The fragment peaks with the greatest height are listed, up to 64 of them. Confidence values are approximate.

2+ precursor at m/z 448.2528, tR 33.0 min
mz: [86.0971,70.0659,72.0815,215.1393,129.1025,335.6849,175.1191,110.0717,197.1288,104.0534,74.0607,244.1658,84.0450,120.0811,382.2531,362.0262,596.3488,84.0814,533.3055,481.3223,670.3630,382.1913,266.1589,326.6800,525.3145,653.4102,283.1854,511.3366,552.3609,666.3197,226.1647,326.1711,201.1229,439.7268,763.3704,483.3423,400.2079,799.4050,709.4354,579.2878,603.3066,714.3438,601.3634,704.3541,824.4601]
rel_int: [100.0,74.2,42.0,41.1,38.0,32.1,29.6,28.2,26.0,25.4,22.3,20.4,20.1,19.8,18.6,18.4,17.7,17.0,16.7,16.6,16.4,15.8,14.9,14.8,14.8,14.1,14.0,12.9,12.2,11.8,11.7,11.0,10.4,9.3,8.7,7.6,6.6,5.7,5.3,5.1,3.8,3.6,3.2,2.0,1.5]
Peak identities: imm. V at 72.08, imm. E-H2O at 84.05, imm. L/I at 86.10, y2 at 226.16, y5 at 525.31, y6 at 596.35, y7 at 709.44, y8 at 824.46
Sequences that fit:
  ADLAAVEAK[+8.0142] [75%]

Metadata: Taxon: Mus musculus. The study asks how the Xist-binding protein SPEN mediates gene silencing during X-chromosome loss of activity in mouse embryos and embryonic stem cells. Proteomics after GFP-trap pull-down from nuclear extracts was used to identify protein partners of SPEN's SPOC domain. Recorded for this sample: material: nuclear extract; extract: GFP-trap immunoprecipitate. enzyme=trypsin. Peptides were fragmented with HCD and the spectra were recorded on Q Exactive HF-X.